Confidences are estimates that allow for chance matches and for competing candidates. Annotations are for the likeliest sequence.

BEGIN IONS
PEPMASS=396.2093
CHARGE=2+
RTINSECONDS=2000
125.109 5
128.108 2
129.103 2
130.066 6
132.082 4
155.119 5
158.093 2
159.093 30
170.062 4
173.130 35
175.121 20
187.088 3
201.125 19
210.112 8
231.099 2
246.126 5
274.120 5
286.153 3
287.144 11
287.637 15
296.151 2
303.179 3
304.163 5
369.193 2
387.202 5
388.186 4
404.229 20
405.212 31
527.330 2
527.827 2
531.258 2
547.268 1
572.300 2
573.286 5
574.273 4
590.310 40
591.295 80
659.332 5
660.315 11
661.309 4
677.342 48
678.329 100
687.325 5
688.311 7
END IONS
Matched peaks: 158.09 y1-NH3+, 159.09 imm(W), 173.13 a2+, 175.12 y1+, 201.13 b2+, 231.10 int(TQ[Deamidated]), 246.13 int(SW-CO), 274.12 int(SW), 286.15 y2-H2O+, 287.14 y4-H2O++, 287.64 y4-NH3++, 296.15 y4++, 304.16 y2+, 369.19 b3-H2O+, 387.20 b3+, 388.19 y3-NH3+, 405.21 y3+, 573.29 y4-H2O+, 574.27 y4-NH3+, 591.30 y4+, 660.32 y5-H2O+, 661.31 y5-NH3+, 678.33 y5+
Proposed peptides:
- LSWTQ[Deamidated]R (0.99)
Bonds covered: 5 of 5; Taxon: Homo sapiens; Order not shown by the fragments: none

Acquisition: The sample was obtained from Homo sapiens. Cleaved with trypsin. Peptide fragmentation: HCD.